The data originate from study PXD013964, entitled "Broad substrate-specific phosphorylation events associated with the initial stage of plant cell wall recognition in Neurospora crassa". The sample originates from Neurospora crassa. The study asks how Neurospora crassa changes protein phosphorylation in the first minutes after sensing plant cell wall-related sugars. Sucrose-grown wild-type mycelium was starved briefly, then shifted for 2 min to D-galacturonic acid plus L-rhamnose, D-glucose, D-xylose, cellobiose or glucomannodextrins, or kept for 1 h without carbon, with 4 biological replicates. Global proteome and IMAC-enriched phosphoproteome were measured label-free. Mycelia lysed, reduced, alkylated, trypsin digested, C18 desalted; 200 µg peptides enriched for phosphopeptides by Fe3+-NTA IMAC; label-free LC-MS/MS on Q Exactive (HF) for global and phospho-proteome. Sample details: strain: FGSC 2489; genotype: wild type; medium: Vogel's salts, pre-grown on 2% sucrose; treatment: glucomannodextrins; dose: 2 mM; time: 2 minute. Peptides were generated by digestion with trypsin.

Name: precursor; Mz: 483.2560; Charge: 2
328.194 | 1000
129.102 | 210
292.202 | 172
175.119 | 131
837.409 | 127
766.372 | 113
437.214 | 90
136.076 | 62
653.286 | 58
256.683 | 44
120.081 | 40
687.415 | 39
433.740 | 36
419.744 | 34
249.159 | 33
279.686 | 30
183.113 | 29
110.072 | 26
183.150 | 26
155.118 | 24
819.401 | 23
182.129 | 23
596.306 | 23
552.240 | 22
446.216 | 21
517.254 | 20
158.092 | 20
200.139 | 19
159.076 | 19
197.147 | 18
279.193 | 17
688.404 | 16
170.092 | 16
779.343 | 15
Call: KALTDFDR (0.99)
Mods: none
Elemental formula: C42H68N12O14
Precursor error: -0.4 ppm
Intensity explained: 27%
Cleavages seen: 6 of 7
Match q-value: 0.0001
Protein match: Ribosomal protein L14 (NCU00634, Q7SI18)
Identified fragments:
120.081,Imm-F
158.092,y1-NH3+
175.119,y1+
182.129,b2-H2O+
183.113,b2-NH3+
200.139,b2+
437.214,y3+
552.240,y4+
653.286,y5+
766.372,y6+
819.401,y7-H2O+
837.409,y7+